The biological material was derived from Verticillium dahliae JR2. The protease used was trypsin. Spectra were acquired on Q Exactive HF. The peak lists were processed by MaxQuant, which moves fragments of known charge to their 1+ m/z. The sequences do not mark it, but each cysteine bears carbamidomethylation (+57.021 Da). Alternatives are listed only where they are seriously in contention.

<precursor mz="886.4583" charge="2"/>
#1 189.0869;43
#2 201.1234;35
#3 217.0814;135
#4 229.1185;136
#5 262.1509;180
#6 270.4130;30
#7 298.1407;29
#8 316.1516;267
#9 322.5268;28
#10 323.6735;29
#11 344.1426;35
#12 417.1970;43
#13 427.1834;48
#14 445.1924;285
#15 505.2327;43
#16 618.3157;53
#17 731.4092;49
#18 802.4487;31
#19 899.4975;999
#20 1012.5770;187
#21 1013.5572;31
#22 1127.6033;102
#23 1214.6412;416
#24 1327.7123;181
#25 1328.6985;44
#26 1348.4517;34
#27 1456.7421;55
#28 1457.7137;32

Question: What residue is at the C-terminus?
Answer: Arginine, written R.

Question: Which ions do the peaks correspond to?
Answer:
* 262.1509 = y2
* 505.2327 = y4
* 618.3157 = y5
* 731.4092 = y6
* 802.4487 = y7
* 899.4975 = y8
* 1012.5770 = y9
* 1127.6033 = y10
* 1214.6412 = y11
* 1327.7123 = y12
* 1456.7421 = y13
* 217.0814 = b2
* 316.1516 = b3
* 445.1924 = b4
* 298.1407 = b3-H2O
* 427.1834 = b4-H2O
* 189.0869 = a2
* 417.1970 = a4
* 201.1234 = int IS
* 229.1185 = int VE
* 344.1426 = int DVE

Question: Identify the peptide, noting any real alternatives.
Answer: TDVEISDLPALLQDSR, probability 0.99

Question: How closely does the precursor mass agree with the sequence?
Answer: Taking 886.4573 as the calculated m/z, the error equals +1.2 ppm.

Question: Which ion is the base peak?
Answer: m/z: 899.4975 | Ion: y8 | Description: the last 8 residues (PALLQDSR), charge 1+